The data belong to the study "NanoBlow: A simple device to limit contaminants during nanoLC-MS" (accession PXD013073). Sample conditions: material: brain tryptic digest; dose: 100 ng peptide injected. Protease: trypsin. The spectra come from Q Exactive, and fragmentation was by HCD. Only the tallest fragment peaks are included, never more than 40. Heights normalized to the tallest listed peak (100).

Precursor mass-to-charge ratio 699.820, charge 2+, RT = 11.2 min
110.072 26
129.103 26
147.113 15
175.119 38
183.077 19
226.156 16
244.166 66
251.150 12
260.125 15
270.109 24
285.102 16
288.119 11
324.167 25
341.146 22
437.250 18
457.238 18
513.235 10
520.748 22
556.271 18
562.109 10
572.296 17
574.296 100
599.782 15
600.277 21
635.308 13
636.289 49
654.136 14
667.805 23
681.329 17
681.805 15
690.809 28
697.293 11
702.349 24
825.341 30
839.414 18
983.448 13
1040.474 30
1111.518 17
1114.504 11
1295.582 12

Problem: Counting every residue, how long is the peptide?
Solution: A total of 14 residues.

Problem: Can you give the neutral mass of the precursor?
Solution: Multiplying (m/z − 1.00728) by 2 gives a neutral mass of 1397.625 Da.

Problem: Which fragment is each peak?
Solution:
m/z 175.119: y(1) +R
m/z 574.296: y(5)
m/z 702.349: y(6) +Q
m/z 839.414: y(7) +H
m/z 983.448: y(9) +GS
m/z 1040.474: y(10) +G
m/z 520.748: y(10)++
m/z 1111.518: y(11) +A
m/z 556.271: y(11)++
m/z 599.782: y(12)++ +S
m/z 635.308: y(13)++ +A
m/z 288.119: b(3) +[Acetyl]-SAS
m/z 697.293: b(8)
m/z 825.341: b(9) +Q
m/z 183.077: b(2)-H2O
m/z 270.109: b(3)-H2O
m/z 341.146: b(4)-H2O
m/z 260.125: a(3)
m/z 690.809: precursor-H2O++
m/z 110.072: Imm-H

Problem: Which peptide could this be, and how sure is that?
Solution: [Acetyl]-SASAGGSHQPSQSR
How sure: very high